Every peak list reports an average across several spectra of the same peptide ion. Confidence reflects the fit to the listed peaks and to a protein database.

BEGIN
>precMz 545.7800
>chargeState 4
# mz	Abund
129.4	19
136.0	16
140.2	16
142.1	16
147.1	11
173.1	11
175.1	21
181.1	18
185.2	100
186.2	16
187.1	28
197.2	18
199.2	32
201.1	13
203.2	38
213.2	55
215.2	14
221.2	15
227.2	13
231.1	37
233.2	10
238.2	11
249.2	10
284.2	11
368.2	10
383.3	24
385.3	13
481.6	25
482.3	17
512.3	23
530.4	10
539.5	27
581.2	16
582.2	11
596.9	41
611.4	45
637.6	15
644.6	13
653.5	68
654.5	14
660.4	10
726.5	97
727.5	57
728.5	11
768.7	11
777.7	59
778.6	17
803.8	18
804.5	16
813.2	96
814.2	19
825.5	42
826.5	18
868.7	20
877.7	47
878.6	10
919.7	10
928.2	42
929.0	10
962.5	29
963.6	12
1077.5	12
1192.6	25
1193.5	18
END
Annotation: a2 (185.2), y6 (726.5), y14++ (813.2), y11++ (653.5), y13++ (777.7), y6 M+1 (727.5), b2 (213.2), y15++ (877.7), y5 (611.4), y7 (825.5), y16++ (928.2), y10++ (596.9), y8 (962.5), y9++ (539.5), y10 (1192.6), y3 (383.3), y4 (512.3), y1 (175.1), y7 M+1 (826.5), y10 M+1 (1193.5), y8 M+1 (963.6), y9 (1077.5)
Peptide candidates:
1. VLITEATFLDDHVDVEHAR, probability 99%
PTMs: none | Elemental formula: C96H150N26O32 | Theoretical neutral mass: 2179.0909 Da | Matched intensity: 59% | Bond coverage: 15 of 18 | Order not fixed by the main ion series: V1-L2, T7-F8, H17-A18

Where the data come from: Biological source: Zea mays. The spectra were recorded with HCD fragmentation. Fragment masses are of low resolution, good to about 0.5 m/z.